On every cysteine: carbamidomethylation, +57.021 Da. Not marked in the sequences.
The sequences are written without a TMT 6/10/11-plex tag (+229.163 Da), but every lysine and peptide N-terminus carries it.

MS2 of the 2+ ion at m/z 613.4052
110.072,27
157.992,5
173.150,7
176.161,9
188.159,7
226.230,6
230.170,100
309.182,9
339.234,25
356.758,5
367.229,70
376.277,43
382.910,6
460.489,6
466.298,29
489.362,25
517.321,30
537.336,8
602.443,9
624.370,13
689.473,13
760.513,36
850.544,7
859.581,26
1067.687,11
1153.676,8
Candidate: HVASLIK
Confidence: 99%
Formula: C51[13C]8H102N12[15N]2O13; Monoisotopic mass: 1224.7960 Da; Explained intensity: 80%; Bond coverage: 6 of 6; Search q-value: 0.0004; Precursor neutral mass: 1224.796 Da; Termini: one end was not made by the enzyme
Assignments: 230.170 = whole tag | 367.229 = b1+ | 376.277 = y1+ | 760.513 = y5+ | 466.298 = b2+ | 110.072 = Imm-H | 859.581 = y6+ | 339.234 = a1+ | 489.362 = y2+ | 689.473 = y4+ | 624.370 = b4+ | 602.443 = y3+ | 537.336 = b3+ | 850.544 = b6+

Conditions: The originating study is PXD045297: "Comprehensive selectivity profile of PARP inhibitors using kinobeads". Organism: Homo sapiens. Recorded for this sample: material: lysate mix of HEK293, K-562, HepG2 cells and placenta; method: kinobeads pull-down, TMT labelled. Digestion protease: trypsin.